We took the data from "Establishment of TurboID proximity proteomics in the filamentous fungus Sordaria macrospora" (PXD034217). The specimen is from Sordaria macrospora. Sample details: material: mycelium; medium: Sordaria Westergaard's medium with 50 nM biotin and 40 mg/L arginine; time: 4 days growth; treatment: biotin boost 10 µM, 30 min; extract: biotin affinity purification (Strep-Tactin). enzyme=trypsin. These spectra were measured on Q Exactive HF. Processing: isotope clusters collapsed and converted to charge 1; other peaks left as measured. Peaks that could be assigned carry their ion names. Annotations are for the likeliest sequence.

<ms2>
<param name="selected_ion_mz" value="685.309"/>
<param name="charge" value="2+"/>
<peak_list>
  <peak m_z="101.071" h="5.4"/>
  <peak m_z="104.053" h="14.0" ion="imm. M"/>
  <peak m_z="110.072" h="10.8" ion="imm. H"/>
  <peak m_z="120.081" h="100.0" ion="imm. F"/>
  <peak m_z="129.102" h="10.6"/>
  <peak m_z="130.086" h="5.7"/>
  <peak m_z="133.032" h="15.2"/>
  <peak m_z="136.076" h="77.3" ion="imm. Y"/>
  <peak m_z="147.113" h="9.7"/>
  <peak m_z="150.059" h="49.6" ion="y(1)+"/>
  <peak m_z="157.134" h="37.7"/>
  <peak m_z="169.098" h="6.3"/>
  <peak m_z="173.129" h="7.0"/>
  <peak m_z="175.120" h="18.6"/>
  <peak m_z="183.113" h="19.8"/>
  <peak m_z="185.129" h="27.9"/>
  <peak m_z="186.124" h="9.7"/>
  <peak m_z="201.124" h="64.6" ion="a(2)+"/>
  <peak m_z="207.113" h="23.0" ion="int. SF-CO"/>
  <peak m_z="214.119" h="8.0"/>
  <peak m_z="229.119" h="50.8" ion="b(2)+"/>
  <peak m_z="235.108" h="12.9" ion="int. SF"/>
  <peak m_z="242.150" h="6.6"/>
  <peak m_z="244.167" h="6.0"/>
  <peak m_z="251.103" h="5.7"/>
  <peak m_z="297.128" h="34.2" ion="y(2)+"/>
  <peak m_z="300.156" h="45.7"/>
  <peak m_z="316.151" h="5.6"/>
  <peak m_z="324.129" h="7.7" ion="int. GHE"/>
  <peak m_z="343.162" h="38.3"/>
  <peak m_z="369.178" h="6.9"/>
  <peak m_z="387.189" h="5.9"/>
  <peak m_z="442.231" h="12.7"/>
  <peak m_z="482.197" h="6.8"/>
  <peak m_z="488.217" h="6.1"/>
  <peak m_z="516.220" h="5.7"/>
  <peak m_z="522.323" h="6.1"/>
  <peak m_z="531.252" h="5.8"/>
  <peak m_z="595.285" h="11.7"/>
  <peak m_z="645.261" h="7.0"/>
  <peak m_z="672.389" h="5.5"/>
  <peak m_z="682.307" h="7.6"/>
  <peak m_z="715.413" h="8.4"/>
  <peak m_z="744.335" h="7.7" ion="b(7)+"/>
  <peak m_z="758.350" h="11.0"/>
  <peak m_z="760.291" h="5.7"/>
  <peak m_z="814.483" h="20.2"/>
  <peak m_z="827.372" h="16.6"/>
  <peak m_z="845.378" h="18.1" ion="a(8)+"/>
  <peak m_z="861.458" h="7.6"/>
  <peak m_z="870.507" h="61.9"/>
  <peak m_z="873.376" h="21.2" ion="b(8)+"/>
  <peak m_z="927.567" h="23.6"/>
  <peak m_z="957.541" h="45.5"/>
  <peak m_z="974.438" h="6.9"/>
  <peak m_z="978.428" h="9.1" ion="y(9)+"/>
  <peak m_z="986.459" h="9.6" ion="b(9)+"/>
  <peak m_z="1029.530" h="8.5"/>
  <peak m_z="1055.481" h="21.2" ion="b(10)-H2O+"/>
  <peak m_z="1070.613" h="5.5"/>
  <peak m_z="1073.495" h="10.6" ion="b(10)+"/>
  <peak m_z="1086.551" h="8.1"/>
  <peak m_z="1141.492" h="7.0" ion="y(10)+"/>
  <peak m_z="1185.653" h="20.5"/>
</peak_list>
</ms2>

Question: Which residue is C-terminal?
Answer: Methionine (M)

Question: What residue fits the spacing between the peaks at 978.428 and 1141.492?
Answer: The match is tyrosine (Y): gap 163.064, residue mass 163.063.

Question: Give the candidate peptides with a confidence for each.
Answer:
1. LDYGTGHELSFM 99%

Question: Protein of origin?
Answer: Serine/threonine-protein phosphatase 2A activator (SMACR_03446, A0A8S8ZVF7), residues 291 to 302.